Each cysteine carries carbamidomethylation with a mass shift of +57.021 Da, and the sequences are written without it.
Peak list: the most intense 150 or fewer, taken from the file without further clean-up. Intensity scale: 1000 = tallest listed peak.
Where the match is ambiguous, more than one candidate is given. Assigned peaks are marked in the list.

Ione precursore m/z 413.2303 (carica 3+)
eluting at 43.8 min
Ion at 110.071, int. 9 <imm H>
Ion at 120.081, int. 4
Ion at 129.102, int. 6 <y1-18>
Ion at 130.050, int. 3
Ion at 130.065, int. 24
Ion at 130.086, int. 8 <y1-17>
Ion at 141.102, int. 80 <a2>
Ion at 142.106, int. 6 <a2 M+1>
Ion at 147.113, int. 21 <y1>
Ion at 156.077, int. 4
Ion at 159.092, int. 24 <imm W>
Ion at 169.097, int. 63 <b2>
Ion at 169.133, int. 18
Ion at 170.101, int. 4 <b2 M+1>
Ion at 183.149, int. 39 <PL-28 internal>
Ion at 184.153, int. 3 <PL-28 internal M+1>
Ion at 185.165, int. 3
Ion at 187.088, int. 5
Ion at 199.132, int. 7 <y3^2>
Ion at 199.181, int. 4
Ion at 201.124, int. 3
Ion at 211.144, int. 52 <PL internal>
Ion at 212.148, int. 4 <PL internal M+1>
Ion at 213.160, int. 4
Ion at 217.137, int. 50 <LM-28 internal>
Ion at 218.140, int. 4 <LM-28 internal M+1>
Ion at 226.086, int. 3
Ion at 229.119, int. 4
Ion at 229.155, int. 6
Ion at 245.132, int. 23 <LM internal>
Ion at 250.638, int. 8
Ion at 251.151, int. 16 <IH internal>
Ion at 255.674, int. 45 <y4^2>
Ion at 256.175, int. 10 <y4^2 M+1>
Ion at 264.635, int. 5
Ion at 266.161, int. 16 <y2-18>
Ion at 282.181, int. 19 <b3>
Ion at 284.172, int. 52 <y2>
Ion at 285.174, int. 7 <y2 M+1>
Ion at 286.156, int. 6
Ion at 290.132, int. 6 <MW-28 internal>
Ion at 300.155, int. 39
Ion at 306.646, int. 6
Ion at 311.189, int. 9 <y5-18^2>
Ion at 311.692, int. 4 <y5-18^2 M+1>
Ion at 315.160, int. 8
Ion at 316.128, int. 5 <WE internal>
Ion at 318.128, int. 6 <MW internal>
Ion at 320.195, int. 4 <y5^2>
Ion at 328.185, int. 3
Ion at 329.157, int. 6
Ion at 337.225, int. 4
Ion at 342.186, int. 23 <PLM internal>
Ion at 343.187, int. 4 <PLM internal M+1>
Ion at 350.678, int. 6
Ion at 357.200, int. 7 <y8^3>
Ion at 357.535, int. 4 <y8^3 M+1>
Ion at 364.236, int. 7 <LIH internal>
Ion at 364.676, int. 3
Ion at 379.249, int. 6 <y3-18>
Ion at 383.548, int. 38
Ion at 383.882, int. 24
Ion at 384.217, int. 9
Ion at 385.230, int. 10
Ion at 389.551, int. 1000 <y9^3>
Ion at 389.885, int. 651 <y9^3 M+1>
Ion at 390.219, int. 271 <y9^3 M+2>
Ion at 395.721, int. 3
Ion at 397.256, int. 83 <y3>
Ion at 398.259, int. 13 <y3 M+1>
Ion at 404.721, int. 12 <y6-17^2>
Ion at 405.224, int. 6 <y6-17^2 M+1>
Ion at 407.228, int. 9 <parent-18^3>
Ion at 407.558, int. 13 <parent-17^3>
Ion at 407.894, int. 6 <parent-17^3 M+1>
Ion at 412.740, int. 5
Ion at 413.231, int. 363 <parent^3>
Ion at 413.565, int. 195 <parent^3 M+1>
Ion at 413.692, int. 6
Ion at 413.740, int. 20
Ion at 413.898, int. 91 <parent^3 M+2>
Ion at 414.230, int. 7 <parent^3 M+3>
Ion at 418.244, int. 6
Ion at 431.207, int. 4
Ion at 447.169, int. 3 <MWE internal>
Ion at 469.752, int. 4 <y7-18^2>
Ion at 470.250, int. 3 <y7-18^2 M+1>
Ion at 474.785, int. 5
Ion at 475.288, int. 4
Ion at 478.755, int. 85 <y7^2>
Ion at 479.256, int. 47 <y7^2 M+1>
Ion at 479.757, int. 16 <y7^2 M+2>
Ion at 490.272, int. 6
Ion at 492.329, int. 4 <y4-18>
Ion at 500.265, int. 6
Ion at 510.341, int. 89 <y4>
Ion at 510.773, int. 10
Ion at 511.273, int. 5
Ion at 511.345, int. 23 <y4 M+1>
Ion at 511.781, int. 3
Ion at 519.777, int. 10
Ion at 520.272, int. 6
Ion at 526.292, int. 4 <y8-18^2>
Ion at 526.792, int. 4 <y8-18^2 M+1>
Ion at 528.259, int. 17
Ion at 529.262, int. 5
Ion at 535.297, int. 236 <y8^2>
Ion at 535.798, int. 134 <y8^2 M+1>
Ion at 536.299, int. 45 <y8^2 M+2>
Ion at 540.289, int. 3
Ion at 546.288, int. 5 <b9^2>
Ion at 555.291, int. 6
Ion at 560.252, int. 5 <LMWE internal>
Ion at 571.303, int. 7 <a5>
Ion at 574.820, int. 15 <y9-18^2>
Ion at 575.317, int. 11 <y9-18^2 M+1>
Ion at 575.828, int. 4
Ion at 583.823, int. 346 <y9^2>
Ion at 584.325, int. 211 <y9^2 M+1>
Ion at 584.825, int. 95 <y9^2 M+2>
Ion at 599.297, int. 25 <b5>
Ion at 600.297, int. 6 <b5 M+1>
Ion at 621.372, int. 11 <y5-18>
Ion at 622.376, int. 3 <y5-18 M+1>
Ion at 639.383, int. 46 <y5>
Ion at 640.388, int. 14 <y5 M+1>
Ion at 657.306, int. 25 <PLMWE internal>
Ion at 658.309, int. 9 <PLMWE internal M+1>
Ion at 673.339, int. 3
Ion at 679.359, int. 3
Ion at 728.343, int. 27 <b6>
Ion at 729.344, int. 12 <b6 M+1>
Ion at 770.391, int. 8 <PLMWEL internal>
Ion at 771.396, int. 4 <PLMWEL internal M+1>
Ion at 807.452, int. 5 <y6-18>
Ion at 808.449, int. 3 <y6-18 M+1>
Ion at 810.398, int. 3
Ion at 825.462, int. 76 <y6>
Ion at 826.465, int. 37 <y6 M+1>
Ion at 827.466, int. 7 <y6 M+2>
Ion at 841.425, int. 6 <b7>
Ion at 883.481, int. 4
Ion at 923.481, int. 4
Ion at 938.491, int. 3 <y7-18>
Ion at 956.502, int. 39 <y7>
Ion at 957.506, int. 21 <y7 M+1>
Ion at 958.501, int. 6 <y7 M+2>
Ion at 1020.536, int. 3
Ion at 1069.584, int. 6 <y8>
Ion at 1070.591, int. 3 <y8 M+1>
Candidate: APLMWELIHK [0.99]
Mods: none; Formula: C59H92N14O13S; Intensity explained: 93%; Backbone bonds with an ion: 9 of 9; Observed mass: 1236.669 Da; Order not shown by the fragments: none

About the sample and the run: Spectra were acquired by HCD fragmentation. These are synthetic peptides, not a digest.